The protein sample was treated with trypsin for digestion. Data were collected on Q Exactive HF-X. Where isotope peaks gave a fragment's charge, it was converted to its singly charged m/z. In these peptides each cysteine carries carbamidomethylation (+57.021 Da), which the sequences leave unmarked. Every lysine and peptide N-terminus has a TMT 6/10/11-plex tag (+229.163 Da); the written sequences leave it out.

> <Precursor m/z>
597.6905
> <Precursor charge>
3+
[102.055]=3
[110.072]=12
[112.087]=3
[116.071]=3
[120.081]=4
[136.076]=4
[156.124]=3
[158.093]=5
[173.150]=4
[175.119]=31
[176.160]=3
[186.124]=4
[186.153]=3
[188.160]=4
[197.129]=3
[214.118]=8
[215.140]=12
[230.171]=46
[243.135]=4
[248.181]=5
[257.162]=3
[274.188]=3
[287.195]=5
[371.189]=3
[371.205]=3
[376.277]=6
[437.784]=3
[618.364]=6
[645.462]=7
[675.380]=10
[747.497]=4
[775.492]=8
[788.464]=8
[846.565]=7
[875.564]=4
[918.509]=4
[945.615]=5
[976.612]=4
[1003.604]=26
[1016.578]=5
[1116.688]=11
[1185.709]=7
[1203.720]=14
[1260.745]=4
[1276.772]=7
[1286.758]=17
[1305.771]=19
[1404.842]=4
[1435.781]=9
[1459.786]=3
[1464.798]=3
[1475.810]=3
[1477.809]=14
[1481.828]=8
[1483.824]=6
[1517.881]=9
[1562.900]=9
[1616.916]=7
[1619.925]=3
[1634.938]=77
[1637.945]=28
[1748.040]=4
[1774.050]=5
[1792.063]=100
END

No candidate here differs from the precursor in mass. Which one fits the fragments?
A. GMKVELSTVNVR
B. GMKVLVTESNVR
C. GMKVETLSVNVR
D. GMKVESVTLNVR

Best fit: A
b and y ions matched in the spectrum: 12 for A, 8 for B, 10 for C and 10 for D.

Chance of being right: 99%
Fragment assignments: 175.119 is y1, 274.188 is y2, 675.380 is y6, 788.464 is y7, 1016.578 is y9, 287.195 is b1, 775.492 is b3, 437.784 is b4^2+, 1003.604 is b5, 1116.688 is b6, 1203.720 is b7, 1517.881 is b10, 158.093 is y1-NH3, 257.162 is y2-NH3, 371.205 is y3-NH3, 1185.709 is b7-H2O, 1286.758 is b8-H2O, 747.497 is a3, 102.055 is immonium E, 112.087 is immonium R-NH3, 230.171 is intact tag